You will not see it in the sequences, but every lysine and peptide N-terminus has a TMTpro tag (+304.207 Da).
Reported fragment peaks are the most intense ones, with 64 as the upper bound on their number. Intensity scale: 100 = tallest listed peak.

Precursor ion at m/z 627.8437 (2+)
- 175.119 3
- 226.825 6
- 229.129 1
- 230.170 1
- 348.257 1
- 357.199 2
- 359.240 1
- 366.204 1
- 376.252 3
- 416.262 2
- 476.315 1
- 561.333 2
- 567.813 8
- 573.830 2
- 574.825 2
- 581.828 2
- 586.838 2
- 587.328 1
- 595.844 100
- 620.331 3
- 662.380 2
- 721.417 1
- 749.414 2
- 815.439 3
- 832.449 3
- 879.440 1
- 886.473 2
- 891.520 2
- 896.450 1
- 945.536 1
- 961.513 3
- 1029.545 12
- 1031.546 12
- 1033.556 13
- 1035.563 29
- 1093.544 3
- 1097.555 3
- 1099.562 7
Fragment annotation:
ion	m/z
y1 +R	175.12
y3 +IA	359.24
y8	879.44
b1 +A	376.25
b3 +GQ	561.33
b4 +T	662.38
b5 +S	749.41
b6 +M[Oxidation]	896.45
y2-17	229.13
y8-64	815.44
b6-64	832.45
b7-64	945.54
a1	348.26
a5	721.42
parent-64^2	595.84
Leading candidate: AGQTSM[Oxidation]IAR
Estimated probability: 0.90
Alternative assignments: none
Modifications: oxidation on M6
Formula: C45[13C]7H92N14[15N]2O17S
Error: +0.5 ppm
Bond coverage: 6 of 8
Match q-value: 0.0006
Neutral mass: 1253.673 Da

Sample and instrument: Protease used: trypsin. Recorded on Orbitrap Fusion Lumos.